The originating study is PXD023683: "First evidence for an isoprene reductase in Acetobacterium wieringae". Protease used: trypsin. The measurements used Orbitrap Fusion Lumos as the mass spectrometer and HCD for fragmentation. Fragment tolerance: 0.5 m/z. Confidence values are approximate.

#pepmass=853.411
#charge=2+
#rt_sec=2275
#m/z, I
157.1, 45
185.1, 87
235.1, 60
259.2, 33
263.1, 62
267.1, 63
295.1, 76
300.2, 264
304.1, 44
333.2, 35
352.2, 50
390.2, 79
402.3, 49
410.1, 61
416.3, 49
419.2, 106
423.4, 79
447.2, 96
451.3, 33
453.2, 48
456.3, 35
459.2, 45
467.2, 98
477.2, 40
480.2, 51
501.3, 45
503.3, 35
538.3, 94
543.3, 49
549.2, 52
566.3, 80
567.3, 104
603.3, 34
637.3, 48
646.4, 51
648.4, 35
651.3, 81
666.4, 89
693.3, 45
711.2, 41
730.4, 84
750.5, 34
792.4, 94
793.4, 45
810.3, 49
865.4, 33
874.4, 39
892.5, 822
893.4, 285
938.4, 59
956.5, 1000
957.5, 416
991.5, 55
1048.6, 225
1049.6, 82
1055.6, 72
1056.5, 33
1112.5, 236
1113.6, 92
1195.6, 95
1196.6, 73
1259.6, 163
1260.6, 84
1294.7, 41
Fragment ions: 333.2: y3+ +SVK | 480.2: y4+ +M(+15.99) | 567.3: y5+ +S | 730.4: y6+ +Y | 956.5: y8+ +PE | 1055.6: y9+ +V | 1112.5: y10+ +G | 1259.6: y11+ +F | 185.1: b2+ +LA | 300.2: b3+ +D | 447.2: b4+ +F | 651.3: b6+ +FG | 750.5: b7+ +V | 549.2: y5-H2O+ | 938.4: y8-H2O+ | 157.1: a2+ | 419.2: a4+ | 566.3: a5+ | 957.5: y8+ isotope | 1056.5: y9+ isotope | 1113.6: y10+ isotope | 1260.6: y11+ isotope
Sequence: LADFFGVPEYSM(+15.99)SVK
Match probability: 99%
Theoretical neutral mass: 1704.8069 Da; Intensity explained: 48%; Backbone bonds with an ion: 10 of 14; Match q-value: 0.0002; Precursor neutral mass: 1704.807 Da